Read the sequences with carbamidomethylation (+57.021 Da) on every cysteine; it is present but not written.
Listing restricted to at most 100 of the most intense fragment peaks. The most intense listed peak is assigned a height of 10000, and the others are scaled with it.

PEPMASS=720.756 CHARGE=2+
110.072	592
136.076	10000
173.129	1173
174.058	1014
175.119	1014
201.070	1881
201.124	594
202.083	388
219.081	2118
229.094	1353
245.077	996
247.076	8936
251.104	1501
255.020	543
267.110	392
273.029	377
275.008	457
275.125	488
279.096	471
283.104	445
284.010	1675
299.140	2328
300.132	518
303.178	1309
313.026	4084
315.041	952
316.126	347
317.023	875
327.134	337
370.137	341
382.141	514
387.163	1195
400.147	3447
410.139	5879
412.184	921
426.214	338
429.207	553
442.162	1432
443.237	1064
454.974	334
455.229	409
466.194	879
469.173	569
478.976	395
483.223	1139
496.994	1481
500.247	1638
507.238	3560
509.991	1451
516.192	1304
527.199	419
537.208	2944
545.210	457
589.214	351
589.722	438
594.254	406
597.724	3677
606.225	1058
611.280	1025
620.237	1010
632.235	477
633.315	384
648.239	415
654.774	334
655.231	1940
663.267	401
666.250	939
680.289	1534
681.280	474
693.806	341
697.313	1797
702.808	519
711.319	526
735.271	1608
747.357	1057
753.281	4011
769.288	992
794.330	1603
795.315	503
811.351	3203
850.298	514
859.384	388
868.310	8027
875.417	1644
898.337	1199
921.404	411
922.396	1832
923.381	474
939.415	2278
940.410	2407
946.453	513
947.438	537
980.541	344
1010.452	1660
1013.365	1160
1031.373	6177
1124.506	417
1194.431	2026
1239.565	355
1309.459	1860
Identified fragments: 110.072 imm. H, 136.076 imm. Y, 219.081 a2, 245.077 y2-H2O, 247.076 b2, 251.104 int(DY-CO), 267.110 int(EH), 275.125 int(HH), 279.096 int(DY), 299.140 int(YY-CO), 327.134 int(YY), 382.141 a3, 400.147 y3, 410.139 b3, 442.162 int(DYY), 469.173 int(DSEH), 516.192 y8 2+, 537.208 y4, 589.722 b9 2+, 597.724 y9 2+, 648.239 y5-H2O, 655.231 y10 2+, 666.250 y5, 735.271 y6-H2O, 753.281 y6, 850.298 y7-H2O, 868.310 y7, 1013.365 y8-H2O, 1031.373 y8, 1194.431 y9, 1309.459 y10
Sequence: MDYYDSEHHED [99%]
PTMs: none; Formula: C60H77N15O25S; Monoisotopic mass: 1439.4936 Da; Intensity explained: 53%; Bonds covered: 9 of 10; Taxon: Homo sapiens

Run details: Material from Homo sapiens was analysed. MS/MS fragmentation: HCD.